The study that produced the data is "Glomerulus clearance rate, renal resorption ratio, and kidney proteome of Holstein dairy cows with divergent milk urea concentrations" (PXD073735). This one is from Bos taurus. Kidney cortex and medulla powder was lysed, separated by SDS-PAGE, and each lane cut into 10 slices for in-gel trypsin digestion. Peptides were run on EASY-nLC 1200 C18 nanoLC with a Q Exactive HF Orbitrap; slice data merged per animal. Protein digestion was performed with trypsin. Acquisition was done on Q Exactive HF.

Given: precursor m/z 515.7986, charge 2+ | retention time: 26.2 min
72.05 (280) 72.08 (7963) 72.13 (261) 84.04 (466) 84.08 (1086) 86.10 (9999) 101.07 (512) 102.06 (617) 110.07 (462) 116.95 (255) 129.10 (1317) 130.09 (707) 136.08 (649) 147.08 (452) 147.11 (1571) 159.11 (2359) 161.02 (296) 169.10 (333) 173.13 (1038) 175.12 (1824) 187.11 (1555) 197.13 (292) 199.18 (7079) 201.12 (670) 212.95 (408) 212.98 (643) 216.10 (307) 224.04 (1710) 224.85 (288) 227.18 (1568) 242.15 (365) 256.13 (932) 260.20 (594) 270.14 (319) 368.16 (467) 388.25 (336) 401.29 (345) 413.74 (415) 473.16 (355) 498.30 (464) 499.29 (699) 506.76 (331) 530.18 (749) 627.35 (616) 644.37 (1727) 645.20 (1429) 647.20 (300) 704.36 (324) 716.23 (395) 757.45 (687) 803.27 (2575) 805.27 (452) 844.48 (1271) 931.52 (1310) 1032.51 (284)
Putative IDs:
#1 VSSLQQQLK [99%]
Modified residues: none; Precursor mass error: +0.8 ppm; Intensity explained: 60%; Cleavages seen: 7 of 8; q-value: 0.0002; From protein: A-kinase anchoring protein 9 (AKAP9, A0A3Q1MK49); Organism: Bos taurus; Neutral mass: 1029.583 Da; Residues the ladder does not order: none
Explained peaks:
V immonium	72.08
Q-NH3 immonium	84.04
K-NH3 immonium	84.08
L/I immonium	86.10
Q immonium	101.07
y1-H2O+	129.10
y1-NH3+	130.09
y1+	147.11
a2+	159.11
b2-H2O+	169.10
internal SL-CO	173.13
b2+	187.11
internal SL	201.12
internal LQ	242.15
b3-H2O+	256.13
y2+	260.20
y3+	388.25
y7-H2O++	413.74
y4-H2O+	498.30
y4-NH3+	499.29
y5-NH3+	627.35
y5+	644.37
y6+	757.45
y7+	844.48
y8+	931.52